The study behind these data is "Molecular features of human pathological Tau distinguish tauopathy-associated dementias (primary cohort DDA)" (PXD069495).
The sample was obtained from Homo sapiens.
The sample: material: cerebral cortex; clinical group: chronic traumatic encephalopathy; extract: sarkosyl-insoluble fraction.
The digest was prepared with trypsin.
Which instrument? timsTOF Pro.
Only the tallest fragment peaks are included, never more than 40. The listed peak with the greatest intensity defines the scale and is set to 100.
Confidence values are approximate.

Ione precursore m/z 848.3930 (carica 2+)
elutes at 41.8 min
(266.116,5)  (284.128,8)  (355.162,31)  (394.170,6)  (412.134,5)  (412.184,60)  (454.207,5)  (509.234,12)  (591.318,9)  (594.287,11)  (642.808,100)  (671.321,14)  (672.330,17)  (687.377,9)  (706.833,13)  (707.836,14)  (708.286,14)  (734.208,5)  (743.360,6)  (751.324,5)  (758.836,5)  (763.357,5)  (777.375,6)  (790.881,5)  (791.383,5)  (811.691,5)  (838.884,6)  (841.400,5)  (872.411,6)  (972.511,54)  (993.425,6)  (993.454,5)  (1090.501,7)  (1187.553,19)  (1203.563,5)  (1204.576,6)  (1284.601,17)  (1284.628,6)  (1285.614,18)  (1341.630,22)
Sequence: DPAAGPPPSEGEESTVR
Estimated confidence: 99%
Mods: none | Chemical formula: C70H110N20O29 | Calculated monoisotopic mass: 1694.7748 Da | Precursor mass error: -2.0 ppm | Matched intensity: 66% | Bond coverage: 9 of 16 | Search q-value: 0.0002 | From protein: Protein kinase C beta type (PRKCB, P05771) | Protein's organism: Homo sapiens | Cleavage: one end was not made by the enzyme | Order taken from the database: P2-A3, S9-E10, G11-E12, E13-R17
Fragment assignments: 266.116 (b3-H2O), 284.128 (b3), 355.162 (b4), 394.170 (b5-H2O), 412.184 (b5), 509.234 (b6), 591.318 (y5), 594.287 (y11++), 642.808 (y12++), 671.321 (y13++), 706.833 (y14++), 777.375 (y7), 790.881 (y16++), 791.383 (y16++ isotope), 993.454 (y9), 1090.501 (y10), 1187.553 (y11), 1284.601 (y12), 1285.614 (y12 isotope), 1341.630 (y13)